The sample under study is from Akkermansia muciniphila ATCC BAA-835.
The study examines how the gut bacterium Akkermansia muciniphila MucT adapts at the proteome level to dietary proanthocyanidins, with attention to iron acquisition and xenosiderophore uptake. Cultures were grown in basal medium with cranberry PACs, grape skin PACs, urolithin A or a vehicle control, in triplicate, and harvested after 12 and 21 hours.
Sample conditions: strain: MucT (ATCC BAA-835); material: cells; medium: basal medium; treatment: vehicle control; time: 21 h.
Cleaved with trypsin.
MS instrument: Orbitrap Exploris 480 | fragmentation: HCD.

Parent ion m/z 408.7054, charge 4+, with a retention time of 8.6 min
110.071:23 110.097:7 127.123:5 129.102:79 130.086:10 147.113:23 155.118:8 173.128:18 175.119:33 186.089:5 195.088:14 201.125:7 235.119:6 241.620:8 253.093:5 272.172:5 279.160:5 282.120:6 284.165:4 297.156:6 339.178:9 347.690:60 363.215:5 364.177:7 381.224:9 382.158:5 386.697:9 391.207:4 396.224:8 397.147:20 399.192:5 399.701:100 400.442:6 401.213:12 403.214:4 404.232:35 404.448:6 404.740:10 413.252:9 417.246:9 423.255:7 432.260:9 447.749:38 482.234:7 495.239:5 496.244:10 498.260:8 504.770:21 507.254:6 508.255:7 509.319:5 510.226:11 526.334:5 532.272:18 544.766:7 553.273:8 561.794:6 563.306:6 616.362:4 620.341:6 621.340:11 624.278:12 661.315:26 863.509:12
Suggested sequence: SGHDLNNSIHRPER
Reliability: 99%
Chemical formula: C66H106N26O23 | Theoretical neutral mass: 1630.7924 Da | Matched intensity: 36% | From protein: Methanolan biosynthesis EpsI domain-containing protein (Amuc_1469, B2UL18) | Position in protein: 100-113 | Organism: Akkermansia muciniphila | Neutral mass: 1630.792 Da
Annotation:
| m/z | ion |
|---|---|
| 110.071 | immonium H |
| 175.119 | y1 |
| 279.160 | y4²⁺ |
| 282.120 | b3 |
| 339.178 | y5-NH3²⁺ |
| 347.690 | y5²⁺ |
| 397.147 | b4 |
| 401.213 | y3 |
| 404.232 | y6²⁺ |
| 404.448 | p-NH3⁴⁺ |
| 447.749 | y7²⁺ |
| 482.234 | a5 |
| 504.770 | y8²⁺ |
| 510.226 | b5 |
| 553.273 | y9-NH3²⁺ |
| 561.794 | y9²⁺ |
| 624.278 | b6 |